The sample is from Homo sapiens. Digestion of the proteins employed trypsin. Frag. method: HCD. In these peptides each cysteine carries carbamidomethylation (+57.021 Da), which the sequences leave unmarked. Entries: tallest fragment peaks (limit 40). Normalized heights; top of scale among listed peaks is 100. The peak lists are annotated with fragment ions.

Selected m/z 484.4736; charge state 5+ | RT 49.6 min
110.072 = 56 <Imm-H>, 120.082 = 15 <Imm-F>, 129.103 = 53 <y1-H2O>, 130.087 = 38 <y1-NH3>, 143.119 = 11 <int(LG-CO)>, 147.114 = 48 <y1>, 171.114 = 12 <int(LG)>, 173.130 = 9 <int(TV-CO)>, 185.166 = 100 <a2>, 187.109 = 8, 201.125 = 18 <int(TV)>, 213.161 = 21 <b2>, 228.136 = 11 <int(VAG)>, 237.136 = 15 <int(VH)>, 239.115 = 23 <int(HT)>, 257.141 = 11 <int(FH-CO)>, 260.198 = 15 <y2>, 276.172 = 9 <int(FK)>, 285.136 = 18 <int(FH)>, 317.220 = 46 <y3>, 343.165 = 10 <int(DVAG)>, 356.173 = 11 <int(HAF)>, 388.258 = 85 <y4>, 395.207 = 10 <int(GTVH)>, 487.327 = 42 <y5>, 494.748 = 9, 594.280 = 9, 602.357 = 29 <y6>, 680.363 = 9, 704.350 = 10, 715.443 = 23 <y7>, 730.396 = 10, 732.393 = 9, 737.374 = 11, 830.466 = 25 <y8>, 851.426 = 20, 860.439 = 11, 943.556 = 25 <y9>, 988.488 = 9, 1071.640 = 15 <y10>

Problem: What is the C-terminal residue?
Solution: K, lysine.

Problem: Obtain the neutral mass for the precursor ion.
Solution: First m/z − 1.00728, then × 5: 2417.332 Da.

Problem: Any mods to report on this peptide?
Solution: Nope.

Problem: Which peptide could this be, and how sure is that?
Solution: VLGTVHTHAFHFKLDLDVAGLK
Reliability: 0.99
Also possible: none found